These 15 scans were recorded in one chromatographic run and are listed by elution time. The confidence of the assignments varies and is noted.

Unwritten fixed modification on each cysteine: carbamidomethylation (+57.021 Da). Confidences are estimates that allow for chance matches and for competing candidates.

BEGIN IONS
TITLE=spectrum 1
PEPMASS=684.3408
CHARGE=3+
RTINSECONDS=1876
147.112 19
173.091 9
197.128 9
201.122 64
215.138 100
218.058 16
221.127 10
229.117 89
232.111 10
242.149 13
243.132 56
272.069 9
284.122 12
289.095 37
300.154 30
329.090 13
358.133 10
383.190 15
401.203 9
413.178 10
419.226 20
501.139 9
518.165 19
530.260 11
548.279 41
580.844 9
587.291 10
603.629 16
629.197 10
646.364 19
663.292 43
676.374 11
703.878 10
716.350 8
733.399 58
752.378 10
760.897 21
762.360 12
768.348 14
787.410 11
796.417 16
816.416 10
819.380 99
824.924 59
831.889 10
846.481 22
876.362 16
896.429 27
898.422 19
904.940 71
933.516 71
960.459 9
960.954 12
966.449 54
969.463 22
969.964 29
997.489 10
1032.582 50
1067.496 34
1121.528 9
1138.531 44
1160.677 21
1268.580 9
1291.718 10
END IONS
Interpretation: LECGANDMKVSLGKCQLK
Probability: 0.99
Lower-ranked matches: none found
Modified residues: only the fixed ones; Chemical formula: C84H147N25O28S3; Mass error: -0.2 ppm; Intensity explained: 56%; Bonds covered: 15 of 17; Protein: Uromodulin (UMOD, P07911); Neutral mass: 2050.001 Da
Ion assignments: y(1) = 147.11; y(4) = 548.28; y(5) = 676.37; y(6) = 733.40; y(7) = 846.48; y(8) = 933.52; y(9) = 1032.58; y(10) = 1160.68; y(10)++ = 580.84; y(11) = 1291.72; y(11)++ = 646.36; y(12)++ = 703.88; y(13)++ = 760.90; y(14)++ = 796.42; y(15)++ = 824.92; y(16)++ = 904.94; y(16)+++ = 603.63; y(17)++ = 969.46; b(2) = 243.13; y(14)-H2O++ = 787.41; y(15)-NH3++ = 816.42; y(17)-H2O++ = 960.46; y(17)-NH3++ = 960.95; a(2) = 215.14; int SL = 201.12; int CG = 218.06; int QL = 242.15; int CQ = 289.10; int GAND = 358.13; y(17)++ M+1 = 969.96

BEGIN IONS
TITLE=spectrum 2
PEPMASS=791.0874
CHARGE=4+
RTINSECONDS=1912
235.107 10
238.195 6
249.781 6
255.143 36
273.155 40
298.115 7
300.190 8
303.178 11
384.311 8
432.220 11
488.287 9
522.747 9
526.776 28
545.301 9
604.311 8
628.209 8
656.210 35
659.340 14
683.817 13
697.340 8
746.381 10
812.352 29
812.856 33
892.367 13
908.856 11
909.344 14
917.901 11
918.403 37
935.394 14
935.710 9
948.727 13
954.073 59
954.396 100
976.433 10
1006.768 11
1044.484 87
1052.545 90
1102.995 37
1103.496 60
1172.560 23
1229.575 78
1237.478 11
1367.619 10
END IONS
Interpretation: GSGVGECGDHPCLPNPCHGGAPCQNLEAGR as its M+1 isotope
Probability: 0.85
Lower-ranked matches: none found
Modified residues: only the fixed ones; Chemical formula: C125H194N44O45S4; Intensity explained: 53%; Bonds covered: 12 of 29; Protein: Agrin (AGRN, O00468); Neutral mass: 3160.320 Da (M+1 peak)
Ion assignments: y(3) = 303.18; y(4) = 432.22; y(5) = 545.30; y(5)++ = 273.16; y(6) = 659.34; y(9) = 1044.48; y(9)++ = 522.75; y(11) = 1172.56; y(12) = 1229.58; y(13)++ = 683.82; y(15)++ = 812.35; y(17)++ = 917.90; y(20)++ = 1103.00; y(26)+++ = 954.07; y(15)++ M+1 = 812.86; y(17)++ M+1 = 918.40; y(20)++ M+1 = 1103.50

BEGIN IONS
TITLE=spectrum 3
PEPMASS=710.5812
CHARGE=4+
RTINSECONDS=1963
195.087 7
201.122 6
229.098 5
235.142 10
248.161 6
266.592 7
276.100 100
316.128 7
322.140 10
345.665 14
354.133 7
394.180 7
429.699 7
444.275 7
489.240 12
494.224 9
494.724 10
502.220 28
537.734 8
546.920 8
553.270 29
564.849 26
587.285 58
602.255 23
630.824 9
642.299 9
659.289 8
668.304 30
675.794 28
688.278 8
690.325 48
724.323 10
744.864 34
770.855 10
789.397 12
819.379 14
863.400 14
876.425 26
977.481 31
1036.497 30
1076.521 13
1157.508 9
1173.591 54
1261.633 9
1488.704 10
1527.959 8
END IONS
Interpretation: SEHGAQQHQAEFPMSPVTSVHGGTYR as its M+1 isotope
Probability: 0.90
Lower-ranked matches: none found
Modified residues: none; Chemical formula: C121H180N38O40S; Intensity explained: 52%; Bonds covered: 14 of 25; Protein: Leukocyte immunoglobulin-like receptor subfamily B member 4 (LILRB4, Q8NHJ6); Neutral mass: 2838.296 Da (M+1 peak)
Ion assignments: y(5) = 553.27; y(6) = 690.33; y(6)++ = 345.67; y(7) = 789.40; y(8) = 876.43; y(9) = 977.48; y(9)++ = 489.24; y(10) = 1076.52; y(11) = 1173.59; y(12)++ = 630.82; y(14) = 1488.70; y(14)++ = 744.86; b(3) = 354.13; b(9)++ = 502.22; b(10)++ = 537.73; b(11)++ = 602.26; b(12)++ = 675.79; b(13)++ = 724.32; int HG = 195.09; int VT = 201.12; int PM = 229.10; int PMS = 316.13; int GTY = 322.14; int QQH = 394.18

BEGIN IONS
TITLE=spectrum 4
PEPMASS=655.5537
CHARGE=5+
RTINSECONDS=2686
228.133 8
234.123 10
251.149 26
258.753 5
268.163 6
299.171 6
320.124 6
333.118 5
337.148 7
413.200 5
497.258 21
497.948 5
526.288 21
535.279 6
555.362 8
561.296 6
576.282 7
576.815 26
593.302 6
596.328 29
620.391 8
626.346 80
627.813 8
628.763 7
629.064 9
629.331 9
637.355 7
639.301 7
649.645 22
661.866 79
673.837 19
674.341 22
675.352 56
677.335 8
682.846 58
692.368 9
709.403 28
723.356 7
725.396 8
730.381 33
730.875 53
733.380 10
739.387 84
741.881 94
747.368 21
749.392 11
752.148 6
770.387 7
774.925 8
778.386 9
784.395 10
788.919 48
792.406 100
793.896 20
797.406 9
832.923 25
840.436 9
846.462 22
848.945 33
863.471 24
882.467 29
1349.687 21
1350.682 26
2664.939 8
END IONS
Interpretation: IHASQAVVREGDTLVLTCAVTGNPRPNQIR as its M+1 isotope
Probability: 0.90
Lower-ranked matches: none found
Modified residues: only the fixed ones; Chemical formula: C138H234N46O44S; Intensity explained: 57%; Bonds covered: 10 of 29; Protein: Cell adhesion molecule 4 (CADM4, Q8NFZ8); Neutral mass: 3272.732 Da (M+1 peak)
Ion assignments: y(9)++ = 526.29; y(10)++ = 576.82; y(11)++ = 626.35; y(12)++ = 661.87; y(13)++ = 741.88; y(14)++ = 792.41; y(15)++ = 848.95; b(2) = 251.15; b(13)++ = 682.85; b(14)++ = 739.39; b(15)++ = 788.92; y(15)-NH3++ = 840.44; b(13)-H2O++ = 673.84; b(14)-H2O++ = 730.38; b(14)-NH3++ = 730.88; int QAV = 299.17; b(13)-H2O++ M+1 = 674.34

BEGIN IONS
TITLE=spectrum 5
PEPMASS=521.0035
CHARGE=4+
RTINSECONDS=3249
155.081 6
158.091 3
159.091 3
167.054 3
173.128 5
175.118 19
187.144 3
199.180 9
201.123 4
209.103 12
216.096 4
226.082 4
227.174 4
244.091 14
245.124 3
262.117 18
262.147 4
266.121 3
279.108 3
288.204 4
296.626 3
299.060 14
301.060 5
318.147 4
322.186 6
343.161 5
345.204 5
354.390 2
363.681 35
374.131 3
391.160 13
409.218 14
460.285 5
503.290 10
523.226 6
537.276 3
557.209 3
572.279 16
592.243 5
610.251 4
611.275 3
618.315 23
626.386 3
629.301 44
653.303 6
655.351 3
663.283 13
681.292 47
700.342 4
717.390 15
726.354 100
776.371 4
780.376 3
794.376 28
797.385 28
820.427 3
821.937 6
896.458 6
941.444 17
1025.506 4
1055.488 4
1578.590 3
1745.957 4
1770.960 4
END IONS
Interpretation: AHGQESAIFNEVAPGYFSR as its M+1 isotope
Probability: 0.90
Lower-ranked matches: none found
Modified residues: none; Chemical formula: C93H134N26O29; Intensity explained: 74%; Bonds covered: 16 of 18; Protein: Secreted and transmembrane protein 1 (SECTM1, Q8WVN6); Neutral mass: 2079.985 Da (M+1 peak)
Ion assignments: y(1) = 175.12; y(2) = 262.15; y(3) = 409.22; y(4) = 572.28; y(5) = 629.30; y(6) = 726.35; y(6)++ = 363.68; y(7) = 797.39; y(8) = 896.46; y(9) = 1025.51; b(2) = 209.10; b(3) = 266.12; b(5) = 523.23; b(5)++ = 262.12; b(6) = 610.25; b(7) = 681.29; b(8) = 794.38; b(9) = 941.44; b(10) = 1055.49; y(1)-NH3 = 158.09; y(2)-NH3 = 245.12; b(6)-H2O = 592.24; b(6)-H2O++ = 296.63; b(7)-H2O = 663.28; b(8)-H2O = 776.37; a(7) = 653.30; int PG = 155.08; int NE-CO = 216.10; int NE-H2O = 226.08; int NE = 244.09; int NEV = 343.16; int FNE = 391.16

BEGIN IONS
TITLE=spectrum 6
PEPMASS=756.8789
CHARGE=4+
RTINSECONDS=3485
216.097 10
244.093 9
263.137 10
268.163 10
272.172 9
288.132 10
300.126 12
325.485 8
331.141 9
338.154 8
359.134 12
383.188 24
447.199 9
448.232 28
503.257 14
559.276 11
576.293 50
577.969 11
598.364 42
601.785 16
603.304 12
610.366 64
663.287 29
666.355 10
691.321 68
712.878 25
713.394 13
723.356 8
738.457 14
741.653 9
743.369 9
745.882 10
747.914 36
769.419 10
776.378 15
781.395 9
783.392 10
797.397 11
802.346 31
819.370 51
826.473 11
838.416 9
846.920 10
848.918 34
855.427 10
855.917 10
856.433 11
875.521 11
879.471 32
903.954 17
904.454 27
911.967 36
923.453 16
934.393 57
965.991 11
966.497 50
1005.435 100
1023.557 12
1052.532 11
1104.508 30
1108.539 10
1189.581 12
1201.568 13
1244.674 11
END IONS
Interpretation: NANFKFTDHLKYVMLPVADQDQCIR as its M+1 isotope
Probability: 0.90
Lower-ranked matches: none found
Modified residues: only the fixed ones; Chemical formula: C134H207N37O39S2; Intensity explained: 49%; Bonds covered: 12 of 24; Protein: Haptoglobin (HP, P00738); Neutral mass: 3023.486 Da (M+1 peak)
Ion assignments: y(3) = 448.23; y(4) = 576.29; y(5) = 691.32; y(6) = 819.37; y(7) = 934.39; y(8) = 1005.44; y(9) = 1104.51; y(10) = 1201.57; y(12)++ = 723.36; b(3) = 300.13; b(4) = 447.20; b(14)++ = 855.43; b(15)++ = 911.97; y(4)-NH3 = 559.28; y(6)-NH3 = 802.35; y(16)-H2O++ = 965.99; y(16)-NH3++ = 966.50; b(13)-NH3++ = 781.40; b(14)-NH3++ = 846.92; int DQ-CO = 216.10; int DQ = 244.09; int YV = 263.14; int PVA = 268.16

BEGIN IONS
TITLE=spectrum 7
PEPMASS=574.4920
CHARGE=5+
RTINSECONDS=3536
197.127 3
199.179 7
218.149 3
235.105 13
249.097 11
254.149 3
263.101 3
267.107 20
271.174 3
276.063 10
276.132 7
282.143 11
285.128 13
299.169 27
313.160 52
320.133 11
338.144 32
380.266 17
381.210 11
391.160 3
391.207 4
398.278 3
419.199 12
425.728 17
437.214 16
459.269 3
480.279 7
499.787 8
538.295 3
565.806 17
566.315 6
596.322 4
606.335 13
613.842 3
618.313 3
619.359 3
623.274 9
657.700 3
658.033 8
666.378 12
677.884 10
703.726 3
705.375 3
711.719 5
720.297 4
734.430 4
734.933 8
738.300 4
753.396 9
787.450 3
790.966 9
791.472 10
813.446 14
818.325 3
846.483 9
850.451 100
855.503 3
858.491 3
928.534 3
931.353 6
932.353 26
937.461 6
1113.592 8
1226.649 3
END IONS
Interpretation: EHAVEGDCDFQLLKLDGKFSVVYAK
Probability: 0.99
Lower-ranked matches: none found
Modified residues: only the fixed ones; Chemical formula: C129H198N32O40S; Mass error: +2.5 ppm; Intensity explained: 36%; Bonds covered: 18 of 24; Protein: Alpha-2-HS-glycoprotein (AHSG, P02765); Neutral mass: 2867.424 Da
Ion assignments: y(2) = 218.15; y(3) = 381.21; y(4) = 480.28; y(6) = 666.38; y(7) = 813.45; y(9)++ = 499.79; y(10) = 1113.59; y(11)++ = 613.84; y(12)++ = 677.88; y(13)++ = 734.43; y(14)++ = 790.97; y(16)++ = 928.53; y(16)+++ = 619.36; y(17)+++ = 657.70; b(2) = 267.11; b(3) = 338.14; b(4) = 437.21; b(6) = 623.27; b(7) = 738.30; y(15)-NH3++ = 846.48; b(2)-H2O = 249.10; b(3)-H2O = 320.13; b(4)-H2O = 419.20; b(7)-H2O = 720.30; int DFQ = 391.16; y(14)++ M+1 = 791.47

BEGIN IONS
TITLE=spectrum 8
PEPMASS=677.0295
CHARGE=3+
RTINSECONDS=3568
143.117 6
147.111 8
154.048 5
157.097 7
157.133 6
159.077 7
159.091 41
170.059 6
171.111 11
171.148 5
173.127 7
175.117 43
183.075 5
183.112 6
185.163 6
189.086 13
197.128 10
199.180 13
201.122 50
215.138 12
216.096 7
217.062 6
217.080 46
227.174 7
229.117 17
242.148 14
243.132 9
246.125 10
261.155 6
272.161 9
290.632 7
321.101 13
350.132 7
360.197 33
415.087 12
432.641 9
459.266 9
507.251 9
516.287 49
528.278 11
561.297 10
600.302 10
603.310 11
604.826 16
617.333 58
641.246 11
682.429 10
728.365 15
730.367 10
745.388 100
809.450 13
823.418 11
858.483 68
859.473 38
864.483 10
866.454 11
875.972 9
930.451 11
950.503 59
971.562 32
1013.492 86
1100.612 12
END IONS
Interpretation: SELEAQTGLQILQTGVGQR as its M+1 isotope
Probability: 0.90
Lower-ranked matches: none found
Modified residues: none; Chemical formula: C85H146N26O31; Intensity explained: 49%; Bonds covered: 9 of 18; Protein: Receptor-type tyrosine-protein phosphatase-like N (PTPRN, Q16849); Neutral mass: 2028.067 Da (M+1 peak)
Ion assignments: y(1) = 175.12; y(3) = 360.20; y(4) = 459.27; y(5) = 516.29; y(6) = 617.33; y(7) = 745.39; y(8) = 858.48; y(9) = 971.56; b(2) = 217.08; y(6)-NH3 = 600.30; y(7)-NH3 = 728.37; a(2) = 189.09; int GL-CO = 143.12; int GV = 157.10; int TG = 159.08; int GL = 171.11; int IL-CO = 199.18; int EL-CO = 215.14; int IL = 227.17; int LQ = 242.15; int EL = 243.13; int TGL = 272.16

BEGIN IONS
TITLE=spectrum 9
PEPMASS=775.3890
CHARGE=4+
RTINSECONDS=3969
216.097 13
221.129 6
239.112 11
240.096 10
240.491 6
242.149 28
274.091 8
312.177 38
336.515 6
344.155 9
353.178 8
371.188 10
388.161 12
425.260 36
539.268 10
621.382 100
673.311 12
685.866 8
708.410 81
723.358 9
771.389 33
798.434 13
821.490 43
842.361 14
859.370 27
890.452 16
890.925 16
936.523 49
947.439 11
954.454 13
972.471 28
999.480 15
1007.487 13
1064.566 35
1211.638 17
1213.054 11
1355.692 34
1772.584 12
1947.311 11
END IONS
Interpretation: LQETSNWLLSQQQADGSFQDLSPVIHR as its M+1 isotope
Probability: 0.75
Lower-ranked matches: none found
Neutral mass: 3097.527 Da (M+1 peak)
Ion assignments: y(2) = 312.18; y(3) = 425.26; y(5) = 621.38; y(6) = 708.41; y(7) = 821.49; y(8) = 936.52; y(9) = 1064.57; y(10) = 1211.64; y(12) = 1355.69; y(14)++ = 771.39; b(2) = 242.15; b(3) = 371.19; b(6) = 673.31; b(8) = 972.47; y(16)-H2O++ = 890.45; y(16)-NH3++ = 890.93; b(3)-H2O = 353.18; b(7)-NH3 = 842.36; b(8)-H2O = 954.45; int SQ = 216.10; int SQQ = 344.16; int SNW = 388.16

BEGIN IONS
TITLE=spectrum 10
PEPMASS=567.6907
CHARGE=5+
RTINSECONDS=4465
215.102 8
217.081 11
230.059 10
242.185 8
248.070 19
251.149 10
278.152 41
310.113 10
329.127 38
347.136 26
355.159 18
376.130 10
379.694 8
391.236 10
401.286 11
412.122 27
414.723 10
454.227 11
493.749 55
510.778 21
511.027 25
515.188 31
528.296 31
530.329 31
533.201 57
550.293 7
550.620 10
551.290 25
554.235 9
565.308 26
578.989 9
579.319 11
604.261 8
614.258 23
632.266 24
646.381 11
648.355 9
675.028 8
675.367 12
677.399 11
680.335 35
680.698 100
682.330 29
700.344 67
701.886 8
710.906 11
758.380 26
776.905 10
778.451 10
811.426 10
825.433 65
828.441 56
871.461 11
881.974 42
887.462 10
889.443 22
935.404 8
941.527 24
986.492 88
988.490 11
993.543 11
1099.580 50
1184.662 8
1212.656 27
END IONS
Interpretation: CSVADVYPFDRLEIDLLKGDHLMK
Probability: 0.99
Lower-ranked matches: none found
Modified residues: only the fixed ones; Chemical formula: C126H200N32O38S2; Mass error: +1.0 ppm; Intensity explained: 45%; Bonds covered: 12 of 23; Protein: Vascular cell adhesion protein 1 (VCAM1, P19320); Neutral mass: 2833.417 Da
Ion assignments: y(2) = 278.15; y(3) = 391.24; y(4) = 528.30; y(6) = 700.34; y(7) = 828.44; y(7)++ = 414.72; y(8) = 941.53; y(16)+++ = 648.36; y(17)+++ = 680.70; b(2) = 248.07; b(3) = 347.14; b(5) = 533.20; b(6) = 632.27; y(6)-H2O = 682.33; b(2)-H2O = 230.06; b(3)-H2O = 329.13; b(5)-H2O = 515.19; b(6)-H2O = 614.26; int DV = 215.10; int LK = 242.19; int HL = 251.15; int GDH = 310.11; int PFDRLE = 758.38

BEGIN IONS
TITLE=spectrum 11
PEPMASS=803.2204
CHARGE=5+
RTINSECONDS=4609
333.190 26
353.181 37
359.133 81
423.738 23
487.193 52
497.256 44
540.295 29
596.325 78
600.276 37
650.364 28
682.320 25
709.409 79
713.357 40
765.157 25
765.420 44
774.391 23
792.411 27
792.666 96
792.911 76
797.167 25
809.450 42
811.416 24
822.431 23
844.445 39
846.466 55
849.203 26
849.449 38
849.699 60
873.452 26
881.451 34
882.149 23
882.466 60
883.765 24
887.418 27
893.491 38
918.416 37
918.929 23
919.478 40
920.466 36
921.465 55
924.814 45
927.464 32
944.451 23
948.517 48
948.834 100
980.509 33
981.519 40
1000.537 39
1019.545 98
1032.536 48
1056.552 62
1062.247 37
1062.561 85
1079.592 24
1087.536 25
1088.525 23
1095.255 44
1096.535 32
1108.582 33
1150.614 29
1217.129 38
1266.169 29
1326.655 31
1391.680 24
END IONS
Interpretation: DGWQLQVQGGVAQLVIKGARDSHAGLYMWHLVGHQR as its M+1 isotope
Probability: 0.90
Lower-ranked matches: none found
Modified residues: none; Chemical formula: C179H276N56O48S; Intensity explained: 38%; Bonds covered: 19 of 35; Protein: Secreted and transmembrane protein 1 (SECTM1, Q8WVN6); Neutral mass: 4011.066 Da (M+1 peak)
Ion assignments: y(4) = 497.26; y(5) = 596.33; y(6) = 709.41; y(7) = 846.47; y(7)++ = 423.74; y(8) = 1032.54; y(10) = 1326.66; y(21)+++ = 811.42; y(22)++ = 1266.17; y(22)+++ = 844.45; y(23)+++ = 882.15; y(24)+++ = 924.81; y(25)+++ = 948.52; y(26)+++ = 981.52; y(27)+++ = 1000.54; y(28)+++ = 1019.55; y(29)+++ = 1062.25; y(30)+++ = 1095.26; b(3) = 359.13; b(4) = 487.19; b(5) = 600.28; y(19)-NH3++ = 1087.54

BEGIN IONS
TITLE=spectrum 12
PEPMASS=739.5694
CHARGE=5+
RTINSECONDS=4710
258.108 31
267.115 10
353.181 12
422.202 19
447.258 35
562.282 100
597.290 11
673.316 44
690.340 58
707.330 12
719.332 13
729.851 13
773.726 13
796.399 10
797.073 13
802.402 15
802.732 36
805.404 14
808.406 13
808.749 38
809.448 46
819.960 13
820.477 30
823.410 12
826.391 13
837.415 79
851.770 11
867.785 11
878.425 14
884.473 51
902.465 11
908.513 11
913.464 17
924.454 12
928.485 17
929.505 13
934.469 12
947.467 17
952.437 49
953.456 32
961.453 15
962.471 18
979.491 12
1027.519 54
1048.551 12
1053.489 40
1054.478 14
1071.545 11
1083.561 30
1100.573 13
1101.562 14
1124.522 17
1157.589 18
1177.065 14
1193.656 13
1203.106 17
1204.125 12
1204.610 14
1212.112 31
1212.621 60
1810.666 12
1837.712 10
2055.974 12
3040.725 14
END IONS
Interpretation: EQLSLLDRFTEDAKRLYGSEAFATDFQDSAAAK
Probability: 0.90
Lower-ranked matches: none found
Modified residues: none; Chemical formula: C162H249N43O56; Mass error: +4.0 ppm; Intensity explained: 40%; Bonds covered: 9 of 32; Protein: Alpha-1-antichymotrypsin (SERPINA3, P01011); Neutral mass: 3692.811 Da
Ion assignments: y(5) = 447.26; y(6) = 562.28; y(7) = 690.34; y(8) = 837.42; y(9) = 952.44; y(10) = 1053.49; y(11) = 1124.52; b(2) = 258.11; b(21)++ = 1212.11; b(21)+++ = 808.41; y(7)-NH3 = 673.32; b(3)-H2O = 353.18; b(21)-H2O++ = 1203.11; b(21)++ M+1 = 1212.62

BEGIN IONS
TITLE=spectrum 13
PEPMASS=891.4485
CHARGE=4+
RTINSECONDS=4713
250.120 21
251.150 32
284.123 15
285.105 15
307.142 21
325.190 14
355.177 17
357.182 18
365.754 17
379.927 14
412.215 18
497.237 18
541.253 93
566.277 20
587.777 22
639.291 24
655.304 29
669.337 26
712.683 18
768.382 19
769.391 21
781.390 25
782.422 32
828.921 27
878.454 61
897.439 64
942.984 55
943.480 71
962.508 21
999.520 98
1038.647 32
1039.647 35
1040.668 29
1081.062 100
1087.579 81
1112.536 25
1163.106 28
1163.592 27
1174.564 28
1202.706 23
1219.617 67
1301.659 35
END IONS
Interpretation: NIPTVNENLENYYLEVNQLEKFDIKSFCK as its M+1 isotope
Probability: 0.85
Lower-ranked matches: none found
Modified residues: only the fixed ones; Chemical formula: C160H245N39O51S; Intensity explained: 58%; Bonds covered: 14 of 28; Protein: Lumican (LUM, P51884); Neutral mass: 3561.765 Da (M+1 peak)
Ion assignments: y(2) = 307.14; y(4) = 541.25; y(5) = 669.34; y(6) = 782.42; y(7) = 897.44; y(10) = 1301.66; y(13)++ = 828.92; y(14)++ = 878.45; y(15)++ = 942.98; y(16)++ = 999.52; y(17)++ = 1081.06; y(19)++ = 1219.62; b(3) = 325.19; b(7) = 768.38; int PTVN = 412.22; int PTVNEN = 655.30; b(7) M+1 = 769.39; y(15)++ M+1 = 943.48

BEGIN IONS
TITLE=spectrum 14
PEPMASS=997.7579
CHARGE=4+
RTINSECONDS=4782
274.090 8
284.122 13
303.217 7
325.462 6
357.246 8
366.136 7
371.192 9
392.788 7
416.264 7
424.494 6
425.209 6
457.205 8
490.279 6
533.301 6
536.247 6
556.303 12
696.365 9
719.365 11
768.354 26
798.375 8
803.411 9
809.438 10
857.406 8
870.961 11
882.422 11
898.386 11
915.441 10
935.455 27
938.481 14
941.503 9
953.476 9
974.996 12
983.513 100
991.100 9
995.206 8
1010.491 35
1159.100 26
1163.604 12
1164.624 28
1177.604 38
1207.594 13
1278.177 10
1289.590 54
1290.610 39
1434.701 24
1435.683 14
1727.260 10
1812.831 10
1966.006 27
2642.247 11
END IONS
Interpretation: KGEQIYYAGPVNNPEFTIPQGEYQVLLELYTEKR as its M+1 isotope
Probability: 0.35
Lower-ranked matches: KGEQIYYAGPVNN(deam)PEFTIPQGEYQVLLELYTEKR, probability 0.25; KGEQIYYAGPVN(deam)NPEFTIPQGEYQVLLELYTEKR, probability 0.25
Protein: Lymphocyte antigen 86 (LY86, O95711); Neutral mass: 3987.002 Da (M+1 peak)
Ion assignments, assuming the first: y(2) = 303.22; y(4) = 533.30; y(5) = 696.37; y(6) = 809.44; y(7) = 938.48; y(14)++ = 870.96; y(16) = 1966.01; y(16)++ = 983.51; b(5) = 556.30; b(6) = 719.37; b(7) = 882.42; b(8) = 953.48; b(9) = 1010.49; b(13) = 1434.70; y(16)-NH3++ = 975.00; b(4)-H2O = 425.21; b(8)-H2O = 935.46; b(23)-H2O++ = 1289.59; int EQI = 371.19

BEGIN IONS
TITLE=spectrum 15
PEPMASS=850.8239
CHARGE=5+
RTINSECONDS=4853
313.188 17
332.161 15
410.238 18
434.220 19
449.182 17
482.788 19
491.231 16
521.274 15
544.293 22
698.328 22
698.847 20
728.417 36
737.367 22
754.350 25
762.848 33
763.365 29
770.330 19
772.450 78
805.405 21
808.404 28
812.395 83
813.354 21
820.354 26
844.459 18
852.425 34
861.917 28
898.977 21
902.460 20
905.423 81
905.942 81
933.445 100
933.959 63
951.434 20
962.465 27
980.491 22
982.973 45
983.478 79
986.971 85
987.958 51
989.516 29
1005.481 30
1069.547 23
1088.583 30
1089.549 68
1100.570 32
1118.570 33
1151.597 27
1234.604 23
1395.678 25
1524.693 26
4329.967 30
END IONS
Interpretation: METSTVLKDLKPETEYVVNVYSVVEDEYSEPLKGTEK as its M+1 isotope
Probability: 0.80
Lower-ranked matches: METSTVLKDLKPETEYVVN(deam)VYSVVEDEYSEPLKGTEK, probability 0.10
Either deamidation, or the instrument picked a heavier isotope.
Protein: Collagen alpha-1(XII) chain (COL12A1, Q99715); Neutral mass: 4249.083 Da (M+1 peak)
Ion assignments, assuming the first: y(4) = 434.22; y(7) = 772.45; y(10) = 1151.60; y(12) = 1395.68; y(12)++ = 698.33; y(13) = 1524.69; y(13)++ = 762.85; y(14)++ = 812.40; y(15)++ = 861.92; y(16)++ = 905.42; y(17)++ = 986.97; b(9) = 1005.48; b(10) = 1118.57; b(16)++ = 933.45; b(17)++ = 982.97; b(19)++ = 1089.55; y(13)-NH3++ = 754.35; b(10)-H2O = 1100.57; b(17)++ M+1 = 983.48

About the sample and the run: The analysed material came from Homo sapiens. Proteins were proteolysed with trypsin. Fragmentation used: HCD.